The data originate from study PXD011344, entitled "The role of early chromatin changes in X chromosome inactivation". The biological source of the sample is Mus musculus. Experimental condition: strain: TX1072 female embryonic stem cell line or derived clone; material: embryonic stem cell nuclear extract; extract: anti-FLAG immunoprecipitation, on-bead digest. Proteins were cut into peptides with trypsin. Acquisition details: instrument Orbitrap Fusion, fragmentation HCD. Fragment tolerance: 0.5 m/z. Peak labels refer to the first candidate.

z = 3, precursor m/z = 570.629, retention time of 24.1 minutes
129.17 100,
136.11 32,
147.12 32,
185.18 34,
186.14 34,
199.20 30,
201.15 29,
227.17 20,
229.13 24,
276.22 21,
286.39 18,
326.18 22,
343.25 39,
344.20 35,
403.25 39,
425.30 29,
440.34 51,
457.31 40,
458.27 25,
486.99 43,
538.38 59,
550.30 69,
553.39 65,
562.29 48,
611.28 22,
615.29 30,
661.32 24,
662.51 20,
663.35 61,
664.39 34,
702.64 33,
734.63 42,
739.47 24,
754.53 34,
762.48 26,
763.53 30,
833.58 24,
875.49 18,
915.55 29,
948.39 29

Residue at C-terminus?
K = lysine.

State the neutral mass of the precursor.
1708.865 Da, from (m/z − 1.00728) × 3.

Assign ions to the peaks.
147.12 y1 | 403.25 y4 | 550.30 y5 | 663.35 y6 | 762.48 y7 | 833.58 y8 | 553.39 y11++ | 186.14 b2 | 948.39 b10 | 129.17 y1-H2O | 201.15 y2-NH3 | 661.32 y13-H2O++ | 664.39 y6 M+1

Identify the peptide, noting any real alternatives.
- GQQGHPNASAVLFGQAK, 99%

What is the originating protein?
PAX-interacting protein 1 (Paxip1, Q6NZQ4), residues 372 to 388.

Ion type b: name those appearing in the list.
b2 and b10.